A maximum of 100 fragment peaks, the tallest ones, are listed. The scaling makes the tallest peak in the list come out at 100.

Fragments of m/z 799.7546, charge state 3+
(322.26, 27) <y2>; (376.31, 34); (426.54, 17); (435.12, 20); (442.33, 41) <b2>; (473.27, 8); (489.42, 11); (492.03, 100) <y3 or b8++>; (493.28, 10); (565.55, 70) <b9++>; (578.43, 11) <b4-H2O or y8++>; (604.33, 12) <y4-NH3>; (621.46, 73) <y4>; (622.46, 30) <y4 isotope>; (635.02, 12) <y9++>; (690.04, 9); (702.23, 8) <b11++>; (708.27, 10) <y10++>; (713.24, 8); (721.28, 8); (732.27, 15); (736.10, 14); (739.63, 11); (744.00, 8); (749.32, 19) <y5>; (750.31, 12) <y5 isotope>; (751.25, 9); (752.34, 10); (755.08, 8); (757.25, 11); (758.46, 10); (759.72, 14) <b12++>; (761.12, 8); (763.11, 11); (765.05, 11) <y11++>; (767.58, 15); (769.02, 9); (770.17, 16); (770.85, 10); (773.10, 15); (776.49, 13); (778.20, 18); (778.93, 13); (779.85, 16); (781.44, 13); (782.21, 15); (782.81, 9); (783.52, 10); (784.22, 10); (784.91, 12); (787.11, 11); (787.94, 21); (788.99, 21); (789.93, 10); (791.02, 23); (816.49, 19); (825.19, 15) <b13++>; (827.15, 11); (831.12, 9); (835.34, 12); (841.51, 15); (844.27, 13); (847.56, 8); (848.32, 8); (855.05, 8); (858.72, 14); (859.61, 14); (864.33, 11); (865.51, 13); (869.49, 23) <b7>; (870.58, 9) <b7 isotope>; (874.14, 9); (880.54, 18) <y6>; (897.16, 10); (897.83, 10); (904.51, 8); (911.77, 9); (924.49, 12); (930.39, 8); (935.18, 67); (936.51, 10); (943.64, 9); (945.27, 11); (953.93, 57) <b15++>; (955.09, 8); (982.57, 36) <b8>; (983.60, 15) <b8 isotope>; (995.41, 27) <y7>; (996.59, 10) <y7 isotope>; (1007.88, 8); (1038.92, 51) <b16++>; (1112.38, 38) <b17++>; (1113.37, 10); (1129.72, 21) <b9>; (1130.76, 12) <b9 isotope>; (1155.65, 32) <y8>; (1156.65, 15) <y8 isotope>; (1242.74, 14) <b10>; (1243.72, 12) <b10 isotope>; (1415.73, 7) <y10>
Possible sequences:
1. (tmt)-VLPGSSVLFLC(cam)DMQEK(ac)FR (0.99)
Formula: C105[13C]4H174N25[15N]O30S2 | Matched intensity: 50% | Source protein: Isochorismatase domain-containing protein 2 (ISOC2, Q96AB3) | Protein positions: 11-28 | Precursor neutral mass: 2396.242 Da

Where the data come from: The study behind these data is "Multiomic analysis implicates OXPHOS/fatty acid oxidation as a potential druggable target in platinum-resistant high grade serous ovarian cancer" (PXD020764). The sample derives from Homo sapiens. Conditions of this sample: material: cells; health: high grade serous ovarian cancer; extract: acetyl-lysine peptide enrichment (acetylome); multiplexed conditions: cell line pairs (platinum-sensitive and resistant), carboplatin 8 h, 24 h or vehicle, plus bridge channel. The digesting enzyme was trypsin. Fragmentation by CID; spectra measured on Orbitrap Fusion. Expect fragment mass errors of up to 0.5 m/z.